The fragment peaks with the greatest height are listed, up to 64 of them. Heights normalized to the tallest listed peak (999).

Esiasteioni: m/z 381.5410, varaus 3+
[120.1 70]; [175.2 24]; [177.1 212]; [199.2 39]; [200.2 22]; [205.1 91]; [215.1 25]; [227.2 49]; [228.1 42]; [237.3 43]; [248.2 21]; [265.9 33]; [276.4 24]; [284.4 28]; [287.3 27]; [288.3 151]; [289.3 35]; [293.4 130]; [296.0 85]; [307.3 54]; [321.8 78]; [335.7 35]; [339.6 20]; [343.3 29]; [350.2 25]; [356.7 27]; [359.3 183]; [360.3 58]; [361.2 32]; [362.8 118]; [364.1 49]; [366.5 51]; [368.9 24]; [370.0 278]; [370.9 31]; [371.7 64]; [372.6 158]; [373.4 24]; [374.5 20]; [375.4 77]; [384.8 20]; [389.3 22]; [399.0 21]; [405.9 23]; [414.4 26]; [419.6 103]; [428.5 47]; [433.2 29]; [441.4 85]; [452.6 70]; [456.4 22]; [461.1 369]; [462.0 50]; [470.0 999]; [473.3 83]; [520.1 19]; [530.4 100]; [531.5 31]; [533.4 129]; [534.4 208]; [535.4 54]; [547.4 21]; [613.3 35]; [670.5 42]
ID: GFGHTLGNALR - highly likely; else GFGHTLGNAIR - less likely
Molecular formula: C50H79N17O14 | Mass error: +1.7 ppm | Cleavages seen: 9 of 10 | Precursor neutral mass: 1141.601 Da
Ions assigned (first sequence):
[120.1 70] (immonium F); [175.2 24] (y1); [177.1 212] (a2); [199.2 39] (n/a); [200.2 22] (n/a); [205.1 91] (b2); [215.1 25] (n/a); [227.2 49] (n/a); [228.1 42] (n/a); [237.3 43] (n/a); [248.2 21] (n/a); [265.9 33] (n/a); [276.4 24] (n/a); [284.4 28] (n/a); [287.3 27] (n/a); [288.3 151] (y2); [289.3 35] (n/a); [293.4 130] (n/a); [296.0 85] (n/a); [307.3 54] (n/a); [321.8 78] (n/a); [335.7 35] (b7 2+); [339.6 20] (n/a); [343.3 29] (n/a); [350.2 25] (n/a); [356.7 27] (n/a); [359.3 183] (y3); [360.3 58] (y3 M+1); [361.2 32] (n/a); [362.8 118] (y10 3+); [364.1 49] (n/a); [366.5 51] (n/a); [368.9 24] (n/a); [370.0 278] (n/a); [370.9 31] (n/a); [371.7 64] (n/a); [372.6 158] (y7 2+); [373.4 24] (n/a); [374.5 20] (n/a); [375.4 77] (n/a); [384.8 20] (n/a); [389.3 22] (n/a); [399.0 21] (n/a); [405.9 23] (n/a); [414.4 26] (n/a); [419.6 103] (n/a); [428.5 47] (n/a); [433.2 29] (n/a); [441.4 85] (y8 2+); [452.6 70] (n/a); [456.4 22] (n/a); [461.1 369] (n/a); [462.0 50] (n/a); [470.0 999] (y9 2+); [473.3 83] (y4); [520.1 19] (n/a); [530.4 100] (y5); [531.5 31] (y5 M+1); [533.4 129] (n/a); [534.4 208] (y10-H2O 2+); [535.4 54] (n/a); [547.4 21] (n/a); [613.3 35] (b6); [670.5 42] (b7)

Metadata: Peptides were generated by digestion with trypsin. Fragment m/z values are accurate only to about 0.5.